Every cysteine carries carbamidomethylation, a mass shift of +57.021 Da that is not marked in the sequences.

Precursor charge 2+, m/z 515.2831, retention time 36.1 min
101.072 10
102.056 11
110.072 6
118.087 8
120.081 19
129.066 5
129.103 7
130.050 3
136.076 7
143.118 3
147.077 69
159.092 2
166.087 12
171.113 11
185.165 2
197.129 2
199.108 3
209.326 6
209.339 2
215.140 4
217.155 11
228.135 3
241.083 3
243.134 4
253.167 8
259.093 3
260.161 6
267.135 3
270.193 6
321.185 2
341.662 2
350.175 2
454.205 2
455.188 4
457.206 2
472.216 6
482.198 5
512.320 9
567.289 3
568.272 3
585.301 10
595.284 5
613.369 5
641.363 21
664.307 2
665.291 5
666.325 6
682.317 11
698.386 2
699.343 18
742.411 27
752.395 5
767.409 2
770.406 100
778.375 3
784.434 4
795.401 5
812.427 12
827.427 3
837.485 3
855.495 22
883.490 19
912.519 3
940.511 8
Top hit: LRIEEELGA, high
Monoisotopic mass: 1028.5502 Da; Matched intensity: 61%; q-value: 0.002; Termini: one end was not made by the enzyme; Order taken from the database: L1-R2, I3-E4
Ion assignments:
y2	147.077
y3	260.161
b2	270.193
b4	512.320
b5	641.363
b5 2+	321.185
b6	770.406
b7	883.490
b8	940.511
y2-H2O	129.066
b2-NH3	253.167
b6-H2O	752.395
a5	613.369
a6	742.411
a7	855.495
a8	912.519
int(LG-CO)	143.118
int(LG)	171.113
int(IE-CO)	215.140
int(EE-H2O)	241.083
int(IE)	243.134
int(EE)	259.093
immonium E	102.056

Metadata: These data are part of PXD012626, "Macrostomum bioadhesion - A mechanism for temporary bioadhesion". Source species: Macrostomum lignano. Enzyme used for proteolysis: Lys-N. Mass spectrometer: Q Exactive. Fragmentation method: HCD.